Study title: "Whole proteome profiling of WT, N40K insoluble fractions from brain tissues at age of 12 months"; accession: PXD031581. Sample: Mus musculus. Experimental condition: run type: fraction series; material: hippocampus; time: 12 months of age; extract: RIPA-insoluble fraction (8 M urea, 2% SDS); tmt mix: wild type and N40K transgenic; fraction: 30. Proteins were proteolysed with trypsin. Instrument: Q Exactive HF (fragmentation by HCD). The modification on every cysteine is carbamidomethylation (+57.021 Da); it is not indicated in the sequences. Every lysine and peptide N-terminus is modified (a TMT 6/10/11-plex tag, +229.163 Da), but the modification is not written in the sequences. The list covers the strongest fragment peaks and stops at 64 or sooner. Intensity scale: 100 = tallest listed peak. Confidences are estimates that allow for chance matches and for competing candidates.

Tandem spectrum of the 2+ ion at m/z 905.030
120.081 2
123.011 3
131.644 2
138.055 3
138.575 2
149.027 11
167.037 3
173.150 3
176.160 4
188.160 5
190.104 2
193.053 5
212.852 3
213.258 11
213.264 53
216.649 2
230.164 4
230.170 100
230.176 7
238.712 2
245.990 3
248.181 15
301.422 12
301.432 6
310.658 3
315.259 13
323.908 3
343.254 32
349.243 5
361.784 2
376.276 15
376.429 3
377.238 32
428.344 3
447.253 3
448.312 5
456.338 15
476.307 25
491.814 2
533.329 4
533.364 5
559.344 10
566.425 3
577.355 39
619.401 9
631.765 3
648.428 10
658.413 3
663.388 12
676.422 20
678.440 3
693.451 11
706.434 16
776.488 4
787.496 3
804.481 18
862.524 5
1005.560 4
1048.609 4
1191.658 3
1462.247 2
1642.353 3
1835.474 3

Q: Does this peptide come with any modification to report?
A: No modifications to list.

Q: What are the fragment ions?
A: 230.170 = whole tag, 343.254 = b1, 706.434 = b4, 456.338 = b2, 376.276 = y1, 315.259 = a1, 663.388 = y4, 619.401 = b3, 862.524 = b6, 428.344 = a2, 678.440 = a4, 787.496 = b5-H2O

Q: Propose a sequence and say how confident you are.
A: LLYSVGANVSAEK [secure]

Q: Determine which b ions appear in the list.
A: b1, b2, b3, b4 and b6.

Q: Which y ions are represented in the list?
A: y1 and y4.